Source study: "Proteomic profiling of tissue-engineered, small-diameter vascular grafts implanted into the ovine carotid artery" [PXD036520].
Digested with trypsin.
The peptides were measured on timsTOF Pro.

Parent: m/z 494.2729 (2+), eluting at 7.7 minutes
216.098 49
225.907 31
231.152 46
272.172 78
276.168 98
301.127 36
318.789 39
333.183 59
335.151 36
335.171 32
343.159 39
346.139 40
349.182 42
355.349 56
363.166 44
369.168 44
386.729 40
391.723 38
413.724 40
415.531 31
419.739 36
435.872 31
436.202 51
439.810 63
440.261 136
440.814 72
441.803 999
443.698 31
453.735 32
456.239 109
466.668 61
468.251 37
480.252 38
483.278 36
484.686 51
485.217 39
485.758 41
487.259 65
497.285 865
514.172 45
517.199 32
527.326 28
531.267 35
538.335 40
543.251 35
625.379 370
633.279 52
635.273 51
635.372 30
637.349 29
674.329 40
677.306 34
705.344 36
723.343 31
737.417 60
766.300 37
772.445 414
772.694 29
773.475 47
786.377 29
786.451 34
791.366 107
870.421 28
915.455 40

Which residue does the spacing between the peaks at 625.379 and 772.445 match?
The two peaks differ by 147.066; this matches phenylalanine (F), residue mass 147.068.

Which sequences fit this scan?
SQFKGPAPR
ID confidence: confident, 99%
Alternatives: -

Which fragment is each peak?
272.172 is y2 | 440.261 is y4 | 497.285 is y5 | 625.379 is y6 | 772.445 is y7 | 386.729 is y7²⁺ | 216.098 is b2 | 363.166 is b3 | 480.252 is y5-NH3 | 346.139 is b3-NH3 | 335.171 is a3 | 485.758 is precursor-NH3²⁺

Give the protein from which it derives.
Actin related protein 2/3 complex subunit 3 (ARPC3, A0AC11E4L0), residues 73 to 81.

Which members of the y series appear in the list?
y2, y4, y5, y6 and y7.

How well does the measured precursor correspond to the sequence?
Compared with the calculated m/z (494.2722), the error amounts to +1.5 ppm.

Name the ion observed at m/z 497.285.
Ion y5 is the peak at m/z 497.285: the last 5 residues (GPAPR), charge 1+.